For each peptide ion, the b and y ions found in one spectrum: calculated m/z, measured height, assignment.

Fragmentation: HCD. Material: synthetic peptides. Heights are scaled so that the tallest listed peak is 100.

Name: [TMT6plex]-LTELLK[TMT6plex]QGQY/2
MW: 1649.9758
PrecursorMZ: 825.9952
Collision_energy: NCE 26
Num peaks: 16
343.254 36 b1
444.302 5 b2
495.220 6 y4
573.345 13 b3
578.889 28 b6++
642.918 51 b7++
671.429 22 b8++
686.429 14 b4
735.458 100 b9++
799.513 22 b5
852.478 25 y5
965.562 17 y6
1078.646 20 y7
1156.771 10 b6
1207.688 11 y8
1308.736 65 y9

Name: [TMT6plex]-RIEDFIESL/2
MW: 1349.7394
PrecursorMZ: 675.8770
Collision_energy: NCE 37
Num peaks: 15
132.102 18 y1
219.134 24 y2
348.177 2 y3
372.216 100 b4++
386.271 4 b1
445.750 39 b5++
502.292 27 b6++
566.814 55 b7++
610.330 17 b8++
628.398 3 b3
743.425 30 b4
890.493 22 b5
1003.577 9 b6
1132.620 10 b7
1219.652 1 b8

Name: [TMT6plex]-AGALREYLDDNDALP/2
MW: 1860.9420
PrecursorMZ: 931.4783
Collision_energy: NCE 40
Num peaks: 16
116.071 36 y1
229.155 4 y2
301.207 10 b1
358.229 5 b2
429.266 12 b3
495.782 7 b7++
542.350 8 b4
552.324 3 b8++
609.838 35 b9++
667.351 37 b10++
698.451 3 b5
724.373 11 b11++
781.886 100 b12++
817.405 8 b13++
1218.668 5 b9
1562.765 9 b12

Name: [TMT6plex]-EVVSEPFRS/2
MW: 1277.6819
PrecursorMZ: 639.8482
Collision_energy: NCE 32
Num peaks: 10
359.213 25 b1
458.281 16 b2
506.272 100 y4
557.350 17 b3
587.327 5 b8++
644.382 20 b4
722.347 4 y6
773.424 86 b5
821.415 7 y7
920.484 14 y8

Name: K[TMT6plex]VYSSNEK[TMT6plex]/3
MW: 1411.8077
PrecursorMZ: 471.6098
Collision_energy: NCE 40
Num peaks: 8
229.170 8 b2++
376.276 85 y1
457.334 100 b2
505.318 29 y2
619.361 18 y3
620.397 16 b3
706.393 6 y4
793.425 6 y5

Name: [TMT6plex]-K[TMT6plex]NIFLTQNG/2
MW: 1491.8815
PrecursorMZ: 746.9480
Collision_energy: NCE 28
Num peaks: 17
190.082 10 y2
318.141 15 y3
419.188 15 y4
481.315 59 b4++
532.273 3 y5
537.857 90 b5++
587.428 11 b1
588.381 79 b6++
652.411 100 b7++
679.341 3 y6
701.471 9 b2
709.432 83 b8++
814.555 14 b3
961.624 25 b4
1074.708 29 b5
1175.755 17 b6
1303.814 6 b7